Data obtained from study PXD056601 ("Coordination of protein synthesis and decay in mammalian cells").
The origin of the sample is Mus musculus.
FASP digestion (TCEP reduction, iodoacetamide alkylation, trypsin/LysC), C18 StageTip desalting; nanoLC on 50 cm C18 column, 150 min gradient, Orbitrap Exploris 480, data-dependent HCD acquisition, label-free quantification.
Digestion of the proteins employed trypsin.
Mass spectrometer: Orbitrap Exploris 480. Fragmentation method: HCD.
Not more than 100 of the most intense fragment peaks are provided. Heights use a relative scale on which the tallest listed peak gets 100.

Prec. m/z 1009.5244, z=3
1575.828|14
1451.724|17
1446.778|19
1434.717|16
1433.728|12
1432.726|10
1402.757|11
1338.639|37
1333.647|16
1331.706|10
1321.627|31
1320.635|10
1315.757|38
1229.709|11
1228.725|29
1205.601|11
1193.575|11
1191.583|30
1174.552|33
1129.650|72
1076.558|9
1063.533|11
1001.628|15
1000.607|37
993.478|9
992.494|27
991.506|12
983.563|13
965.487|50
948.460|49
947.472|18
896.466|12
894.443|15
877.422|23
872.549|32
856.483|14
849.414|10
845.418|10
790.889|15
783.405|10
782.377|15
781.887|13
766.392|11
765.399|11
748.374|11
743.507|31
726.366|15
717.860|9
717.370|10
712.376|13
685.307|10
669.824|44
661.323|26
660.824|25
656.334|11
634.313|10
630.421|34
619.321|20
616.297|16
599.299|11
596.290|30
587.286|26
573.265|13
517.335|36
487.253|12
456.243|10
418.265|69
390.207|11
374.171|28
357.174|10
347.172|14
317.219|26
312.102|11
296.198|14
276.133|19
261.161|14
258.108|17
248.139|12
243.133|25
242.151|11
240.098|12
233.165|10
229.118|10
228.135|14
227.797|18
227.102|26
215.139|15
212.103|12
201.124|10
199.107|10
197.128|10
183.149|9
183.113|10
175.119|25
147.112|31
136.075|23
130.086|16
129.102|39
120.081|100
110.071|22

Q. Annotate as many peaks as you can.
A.
- 147.112: y1
- 317.219: y3
- 418.265: y4
- 517.335: y5
- 630.421: y6
- 743.507: y7
- 872.549: y8
- 1000.607: y9
- 1129.650: y10
- 1228.725: y11
- 1315.757: y12
- 1446.778: y13
- 1575.828: y14
- 276.133: b2
- 347.172: b3
- 765.399: b7
- 894.443: b8
- 965.487: b9
- 1191.583: b11
- 596.290: b11 2+
- 1338.639: b12
- 669.824: b12 2+
- 1451.724: b13
- 726.366: b13 2+
- 790.889: b14 2+
- 129.102: y1-H2O
- 130.086: y1-NH3
- 201.124: y4-NH3 2+
- 983.563: y9-NH3
- 1331.706: y24-H2O 2+
- 748.374: b7-NH3
- 877.422: b8-NH3
- 947.472: b9-H2O
- 948.460: b9-NH3
- 1174.552: b11-NH3
- 587.286: b11-H2O 2+
- 1320.635: b12-H2O
- 1321.627: b12-NH3
- 660.824: b12-H2O 2+
- 661.323: b12-NH3 2+
- 1433.728: b13-H2O
- 1434.717: b13-NH3
- 717.370: b13-H2O 2+
- 717.860: b13-NH3 2+
- 781.887: b14-H2O 2+
- 782.377: b14-NH3 2+
- 248.139: a2
- 199.107: int. PE-CO
- 215.139: int. IE-CO
- 227.102: int. PE
- 229.118: int. VE
- 233.165: int. FI-CO
- 240.098: int. EQ-H2O
- 243.133: int. IE
- 258.108: int. EQ
- 261.161: int. FI
- 357.174: int. VEQ
- 374.171: int. PEF
- 487.253: int. PEFI
- 616.297: int. PEFIE
- 619.321: int. PIHAEA
- 110.071: imm(H)
- 120.081: imm(F)

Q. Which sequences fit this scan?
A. QFAPIHAEAPEFIEMSVEQEILVTGIK
Est. probability: 99%

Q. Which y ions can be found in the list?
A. y1, y3, y4, y5, y6, y7, y8, y9, y10, y11, y12, y13 and y14.